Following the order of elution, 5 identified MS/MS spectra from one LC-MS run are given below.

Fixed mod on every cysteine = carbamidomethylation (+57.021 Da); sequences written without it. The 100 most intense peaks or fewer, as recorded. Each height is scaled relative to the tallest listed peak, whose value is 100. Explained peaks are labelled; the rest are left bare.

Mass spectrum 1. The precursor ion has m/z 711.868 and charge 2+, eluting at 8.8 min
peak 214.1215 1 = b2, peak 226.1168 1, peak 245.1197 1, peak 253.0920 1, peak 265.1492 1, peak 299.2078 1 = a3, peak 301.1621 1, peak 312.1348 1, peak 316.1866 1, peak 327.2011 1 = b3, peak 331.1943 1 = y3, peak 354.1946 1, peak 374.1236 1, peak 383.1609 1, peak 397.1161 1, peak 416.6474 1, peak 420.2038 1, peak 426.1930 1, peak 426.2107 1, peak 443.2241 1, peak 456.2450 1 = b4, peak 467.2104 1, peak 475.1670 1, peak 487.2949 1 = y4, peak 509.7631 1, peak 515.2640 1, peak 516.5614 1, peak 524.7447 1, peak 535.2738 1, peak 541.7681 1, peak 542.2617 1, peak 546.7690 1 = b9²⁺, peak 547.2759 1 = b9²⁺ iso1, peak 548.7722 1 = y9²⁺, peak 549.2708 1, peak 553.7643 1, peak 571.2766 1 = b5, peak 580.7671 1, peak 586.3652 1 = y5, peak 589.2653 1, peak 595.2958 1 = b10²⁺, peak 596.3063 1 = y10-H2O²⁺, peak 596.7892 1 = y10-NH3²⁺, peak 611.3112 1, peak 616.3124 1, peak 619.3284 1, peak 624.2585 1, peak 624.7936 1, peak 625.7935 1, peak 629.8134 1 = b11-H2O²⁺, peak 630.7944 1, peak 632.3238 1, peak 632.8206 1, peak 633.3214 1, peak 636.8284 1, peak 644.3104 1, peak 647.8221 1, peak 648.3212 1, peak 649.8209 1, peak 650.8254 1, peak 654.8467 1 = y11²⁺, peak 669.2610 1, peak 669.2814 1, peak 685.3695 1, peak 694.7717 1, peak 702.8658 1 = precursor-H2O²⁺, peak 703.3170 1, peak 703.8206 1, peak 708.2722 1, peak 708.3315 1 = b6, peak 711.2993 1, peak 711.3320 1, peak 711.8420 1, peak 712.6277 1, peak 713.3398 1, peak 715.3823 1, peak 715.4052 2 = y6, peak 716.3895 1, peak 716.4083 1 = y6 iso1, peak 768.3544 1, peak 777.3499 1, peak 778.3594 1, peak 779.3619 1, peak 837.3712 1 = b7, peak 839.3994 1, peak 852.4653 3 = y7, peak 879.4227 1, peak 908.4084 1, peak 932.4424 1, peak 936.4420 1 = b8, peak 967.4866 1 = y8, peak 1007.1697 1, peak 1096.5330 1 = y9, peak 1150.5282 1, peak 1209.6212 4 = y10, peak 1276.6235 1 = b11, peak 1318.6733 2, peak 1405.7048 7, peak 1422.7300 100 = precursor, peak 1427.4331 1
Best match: NVLEDHEVRPSK 90%
Mods: none
Order taken from the database: none

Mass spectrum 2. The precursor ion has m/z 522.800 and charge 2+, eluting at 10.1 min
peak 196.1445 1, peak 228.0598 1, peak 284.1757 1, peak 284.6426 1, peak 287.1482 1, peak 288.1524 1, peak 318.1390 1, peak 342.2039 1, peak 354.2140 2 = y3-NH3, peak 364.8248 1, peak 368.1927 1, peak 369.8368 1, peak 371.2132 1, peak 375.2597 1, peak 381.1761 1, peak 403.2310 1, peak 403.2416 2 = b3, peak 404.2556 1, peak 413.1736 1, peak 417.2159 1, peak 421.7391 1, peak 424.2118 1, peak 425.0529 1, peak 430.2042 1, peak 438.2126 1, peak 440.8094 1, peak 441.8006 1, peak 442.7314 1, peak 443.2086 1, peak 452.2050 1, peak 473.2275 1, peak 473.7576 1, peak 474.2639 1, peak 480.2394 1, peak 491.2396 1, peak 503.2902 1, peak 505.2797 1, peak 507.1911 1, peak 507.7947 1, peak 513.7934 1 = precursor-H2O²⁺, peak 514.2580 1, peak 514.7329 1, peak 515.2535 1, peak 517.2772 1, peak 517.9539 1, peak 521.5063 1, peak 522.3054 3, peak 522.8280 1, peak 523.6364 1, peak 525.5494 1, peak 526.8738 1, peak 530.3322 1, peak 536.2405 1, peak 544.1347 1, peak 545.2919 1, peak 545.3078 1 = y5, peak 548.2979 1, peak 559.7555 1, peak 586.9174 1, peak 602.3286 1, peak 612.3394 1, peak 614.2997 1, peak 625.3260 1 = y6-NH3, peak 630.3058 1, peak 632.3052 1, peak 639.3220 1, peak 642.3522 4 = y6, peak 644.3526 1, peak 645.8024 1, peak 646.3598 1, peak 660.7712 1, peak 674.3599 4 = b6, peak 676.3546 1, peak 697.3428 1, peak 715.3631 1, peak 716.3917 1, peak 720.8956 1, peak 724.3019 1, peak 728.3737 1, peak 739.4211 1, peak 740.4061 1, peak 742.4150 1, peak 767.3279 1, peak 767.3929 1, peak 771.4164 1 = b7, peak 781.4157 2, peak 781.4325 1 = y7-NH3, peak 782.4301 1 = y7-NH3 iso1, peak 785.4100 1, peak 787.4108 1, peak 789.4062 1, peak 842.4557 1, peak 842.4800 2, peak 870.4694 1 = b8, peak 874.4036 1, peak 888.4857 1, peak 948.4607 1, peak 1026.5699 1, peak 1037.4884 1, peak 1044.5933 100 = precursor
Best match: VFRPSSPVR 90%
Mods: none
Order taken from the database: V1-R3

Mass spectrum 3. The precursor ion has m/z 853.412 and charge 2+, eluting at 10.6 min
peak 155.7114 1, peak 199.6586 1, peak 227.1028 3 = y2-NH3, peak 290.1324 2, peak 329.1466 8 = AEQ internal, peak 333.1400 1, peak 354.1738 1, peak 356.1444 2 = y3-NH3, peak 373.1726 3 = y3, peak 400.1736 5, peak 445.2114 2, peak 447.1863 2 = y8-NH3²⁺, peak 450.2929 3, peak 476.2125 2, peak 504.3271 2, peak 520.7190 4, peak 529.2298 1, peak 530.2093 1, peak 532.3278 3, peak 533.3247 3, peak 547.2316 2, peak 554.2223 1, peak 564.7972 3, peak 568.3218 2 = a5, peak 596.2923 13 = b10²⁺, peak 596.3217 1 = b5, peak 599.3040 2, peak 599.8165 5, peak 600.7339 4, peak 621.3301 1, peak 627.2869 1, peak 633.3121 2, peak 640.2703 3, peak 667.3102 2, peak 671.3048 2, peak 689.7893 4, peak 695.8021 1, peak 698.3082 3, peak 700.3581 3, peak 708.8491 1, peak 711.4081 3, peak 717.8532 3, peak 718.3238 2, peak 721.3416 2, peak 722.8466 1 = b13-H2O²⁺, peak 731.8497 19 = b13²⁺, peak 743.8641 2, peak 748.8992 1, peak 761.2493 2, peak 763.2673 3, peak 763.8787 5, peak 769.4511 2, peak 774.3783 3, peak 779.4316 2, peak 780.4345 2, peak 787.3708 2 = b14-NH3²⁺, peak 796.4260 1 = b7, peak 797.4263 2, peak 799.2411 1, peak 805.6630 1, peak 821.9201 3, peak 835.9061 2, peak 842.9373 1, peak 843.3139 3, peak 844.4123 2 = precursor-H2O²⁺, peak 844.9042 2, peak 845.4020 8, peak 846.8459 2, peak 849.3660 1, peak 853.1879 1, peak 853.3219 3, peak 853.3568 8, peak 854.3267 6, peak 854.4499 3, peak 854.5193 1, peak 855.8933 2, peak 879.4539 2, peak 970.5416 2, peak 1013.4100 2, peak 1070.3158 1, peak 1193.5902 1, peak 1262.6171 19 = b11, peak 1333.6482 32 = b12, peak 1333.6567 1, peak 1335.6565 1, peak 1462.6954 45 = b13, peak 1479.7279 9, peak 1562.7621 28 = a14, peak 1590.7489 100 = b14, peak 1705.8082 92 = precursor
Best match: VIVHM(ox)LSHEEAAEQP 90%
Mods: oxidation on M5
Order taken from the database: V1-M5, L6-S7, H8-E10

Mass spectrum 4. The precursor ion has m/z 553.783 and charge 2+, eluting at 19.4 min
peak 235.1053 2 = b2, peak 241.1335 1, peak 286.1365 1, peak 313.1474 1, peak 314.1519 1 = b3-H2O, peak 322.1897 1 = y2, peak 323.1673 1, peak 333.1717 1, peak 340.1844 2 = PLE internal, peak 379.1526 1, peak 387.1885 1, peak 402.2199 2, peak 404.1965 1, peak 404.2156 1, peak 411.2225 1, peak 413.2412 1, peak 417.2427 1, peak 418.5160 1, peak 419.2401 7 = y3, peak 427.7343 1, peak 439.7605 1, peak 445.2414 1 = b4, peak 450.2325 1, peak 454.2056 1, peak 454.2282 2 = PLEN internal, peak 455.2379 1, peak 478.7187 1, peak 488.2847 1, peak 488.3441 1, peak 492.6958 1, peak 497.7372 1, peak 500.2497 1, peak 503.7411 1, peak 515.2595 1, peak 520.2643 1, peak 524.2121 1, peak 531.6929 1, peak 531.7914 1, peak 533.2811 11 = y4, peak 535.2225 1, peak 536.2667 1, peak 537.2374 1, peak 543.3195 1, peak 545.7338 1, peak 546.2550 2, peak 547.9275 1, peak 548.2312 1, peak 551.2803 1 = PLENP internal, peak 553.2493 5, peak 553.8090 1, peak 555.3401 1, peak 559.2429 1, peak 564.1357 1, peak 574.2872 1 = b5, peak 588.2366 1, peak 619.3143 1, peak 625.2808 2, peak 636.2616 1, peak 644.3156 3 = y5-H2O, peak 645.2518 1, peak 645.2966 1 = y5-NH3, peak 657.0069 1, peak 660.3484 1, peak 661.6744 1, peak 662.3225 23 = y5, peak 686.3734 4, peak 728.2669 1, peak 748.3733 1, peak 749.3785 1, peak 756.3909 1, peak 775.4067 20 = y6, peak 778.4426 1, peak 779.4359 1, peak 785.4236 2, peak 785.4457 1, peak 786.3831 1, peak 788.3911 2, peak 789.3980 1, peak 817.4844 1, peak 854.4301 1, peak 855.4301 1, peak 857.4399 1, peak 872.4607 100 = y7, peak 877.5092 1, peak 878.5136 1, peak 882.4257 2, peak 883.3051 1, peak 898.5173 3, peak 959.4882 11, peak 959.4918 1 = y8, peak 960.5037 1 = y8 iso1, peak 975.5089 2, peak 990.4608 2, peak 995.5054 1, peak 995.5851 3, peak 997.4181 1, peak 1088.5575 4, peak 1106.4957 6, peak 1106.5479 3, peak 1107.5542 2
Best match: FSPLENPFR 99%
Mods: none
Order taken from the database: F8-R9

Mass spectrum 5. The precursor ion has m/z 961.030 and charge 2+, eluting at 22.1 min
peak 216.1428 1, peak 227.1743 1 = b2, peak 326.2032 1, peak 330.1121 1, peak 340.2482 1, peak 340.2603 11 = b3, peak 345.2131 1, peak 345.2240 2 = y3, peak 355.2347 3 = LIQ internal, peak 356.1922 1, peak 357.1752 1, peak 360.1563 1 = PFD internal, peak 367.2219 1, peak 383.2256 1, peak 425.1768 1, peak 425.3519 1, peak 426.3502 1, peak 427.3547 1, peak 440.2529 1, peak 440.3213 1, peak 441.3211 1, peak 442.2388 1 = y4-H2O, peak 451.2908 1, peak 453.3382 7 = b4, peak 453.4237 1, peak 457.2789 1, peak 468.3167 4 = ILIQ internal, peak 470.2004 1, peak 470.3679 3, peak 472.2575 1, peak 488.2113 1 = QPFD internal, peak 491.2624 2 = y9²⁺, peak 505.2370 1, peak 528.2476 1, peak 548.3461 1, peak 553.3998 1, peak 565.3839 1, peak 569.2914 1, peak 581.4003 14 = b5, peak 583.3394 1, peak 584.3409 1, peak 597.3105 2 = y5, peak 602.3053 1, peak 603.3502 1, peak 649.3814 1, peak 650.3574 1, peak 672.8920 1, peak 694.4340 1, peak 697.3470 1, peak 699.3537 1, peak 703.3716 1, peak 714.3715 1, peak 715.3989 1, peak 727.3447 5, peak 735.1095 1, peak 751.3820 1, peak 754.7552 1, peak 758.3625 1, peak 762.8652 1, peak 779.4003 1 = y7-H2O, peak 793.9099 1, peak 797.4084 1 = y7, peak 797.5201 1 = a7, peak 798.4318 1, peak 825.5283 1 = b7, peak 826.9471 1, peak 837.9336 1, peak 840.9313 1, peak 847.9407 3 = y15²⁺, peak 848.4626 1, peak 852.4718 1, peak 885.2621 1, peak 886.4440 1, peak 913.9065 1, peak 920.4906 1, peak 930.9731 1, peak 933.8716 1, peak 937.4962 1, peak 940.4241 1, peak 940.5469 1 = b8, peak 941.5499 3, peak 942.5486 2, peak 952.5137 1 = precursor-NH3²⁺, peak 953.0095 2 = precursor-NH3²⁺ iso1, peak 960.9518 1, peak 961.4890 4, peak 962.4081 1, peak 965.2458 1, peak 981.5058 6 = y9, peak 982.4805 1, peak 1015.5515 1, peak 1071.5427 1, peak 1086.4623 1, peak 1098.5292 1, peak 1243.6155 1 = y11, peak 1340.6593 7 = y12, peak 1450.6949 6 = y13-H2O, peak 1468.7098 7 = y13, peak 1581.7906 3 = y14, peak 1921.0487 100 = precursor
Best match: LILIQPFDPSTVHDIGR 90%
Mods: none
Order taken from the database: P9-S10, T11-V12, H13-D14, I15-R17

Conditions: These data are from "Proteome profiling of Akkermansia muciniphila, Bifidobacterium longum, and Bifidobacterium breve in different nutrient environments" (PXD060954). The sample was obtained from Akkermansia muciniphila ATCC BAA-835. The study asks how glycans shape growth and protein expression of Akkermansia muciniphila, Bifidobacterium breve and Bifidobacterium longum in monoculture and pairwise co-culture. Cultures were grown anaerobically for 24 h in BHI base medium alone or with glucose + N-acetylglucosamine, mucin or arabinoxylan, with three biological replicates each, and analysed by label-free proteomics. Sample details: strain: ATCC BAA-835; treatment: monoculture; medium: BHI base medium; material: cell pellet; time: 24 h. The sample was digested using trypsin. Spectrometer: timsTOF Pro.